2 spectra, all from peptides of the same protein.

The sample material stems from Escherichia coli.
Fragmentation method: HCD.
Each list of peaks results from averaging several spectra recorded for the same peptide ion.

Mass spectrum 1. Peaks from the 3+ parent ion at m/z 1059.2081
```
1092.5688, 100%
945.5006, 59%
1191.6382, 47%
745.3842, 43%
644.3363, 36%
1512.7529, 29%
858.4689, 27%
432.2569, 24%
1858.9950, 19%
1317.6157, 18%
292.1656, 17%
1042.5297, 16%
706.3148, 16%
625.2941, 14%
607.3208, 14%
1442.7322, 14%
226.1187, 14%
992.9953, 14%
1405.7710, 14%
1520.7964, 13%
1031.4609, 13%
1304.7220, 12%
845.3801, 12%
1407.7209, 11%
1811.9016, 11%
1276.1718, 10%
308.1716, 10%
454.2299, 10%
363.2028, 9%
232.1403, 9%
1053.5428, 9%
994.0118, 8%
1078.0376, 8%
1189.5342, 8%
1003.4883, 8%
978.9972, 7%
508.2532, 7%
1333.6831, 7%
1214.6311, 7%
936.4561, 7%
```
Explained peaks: 432.2569 y4, 644.3363 y6 +PD, 745.3842 y7 +T, 858.4689 y8 +I, 945.5006 y9 +S, 1092.5688 y10 +F, 1191.6382 y11 +V, 1304.7220 y12 +L, 1405.7710 y13 +T, 1520.7964 y14 +D, 1858.9950 y17 +PQI, 1276.1718 y23^2, 1333.6831 y24^2 +D, 1442.7322 y26^2 +AF, 292.1656 b2 +YK, 363.2028 b3 +A, 625.2941 b5 +FD, 845.3801 b7 +GY, 1031.4609 b8 +W, 1189.5342 b10 +GT, 1317.6157 b11 +K, 936.4561 b16^2, 992.9953 b17^2 +L, 1042.5297 b18^2 +V, 1053.5428 precursor-17^3, 226.1187 internal PQ, 454.2299 internal PQID
Leading candidate: YKAFDGYWGTKPQIDTLVFSITPDASVR
Certainty: almost certain

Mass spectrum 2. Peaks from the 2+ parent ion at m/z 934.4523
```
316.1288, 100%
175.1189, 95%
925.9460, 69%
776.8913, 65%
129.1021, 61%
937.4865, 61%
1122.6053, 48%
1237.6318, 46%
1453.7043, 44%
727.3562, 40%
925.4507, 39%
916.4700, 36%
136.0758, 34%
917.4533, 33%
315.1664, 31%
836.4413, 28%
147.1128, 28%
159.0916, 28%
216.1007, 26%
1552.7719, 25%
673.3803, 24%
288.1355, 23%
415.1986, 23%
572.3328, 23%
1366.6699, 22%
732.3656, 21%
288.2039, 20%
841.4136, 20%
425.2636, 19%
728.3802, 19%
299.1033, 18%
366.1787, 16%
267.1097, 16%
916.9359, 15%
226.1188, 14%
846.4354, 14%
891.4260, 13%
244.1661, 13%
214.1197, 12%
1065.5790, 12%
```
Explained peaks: 175.1189 y1 +R, 288.2039 y2 +L, 425.2636 y3 +H, 572.3328 y4 +F, 673.3803 y5 +T, 836.4413 y6 +Y, 937.4865 y7 +T, 1065.5790 y8 +K, 1122.6053 y9 +G, 1237.6318 y10 +D, 1366.6699 y11 +E, 1453.7043 y12 +S, 727.3562 y12^2, 1552.7719 y13 +V, 776.8913 y13^2, 841.4136 y14^2 +E, 316.1288 b2 +WE, 415.1986 b3 +V, 288.1355 a2, 925.4507 precursor-18^2, 925.9460 precursor-17^2, 136.0758 imm. Y, 159.0916 imm. W
Leading candidate: WEVSEDGKTYTFHLR
Certainty: almost certain

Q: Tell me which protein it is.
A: Dipeptide-binding protein (dppA, P23847).

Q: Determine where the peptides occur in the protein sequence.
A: WEVSEDGKTYTFHLR (82-96), YKAFDGYWGTKPQIDTLVFSITPDASVR (226-253).

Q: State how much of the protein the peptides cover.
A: 8%, that is 43 of 535 residues.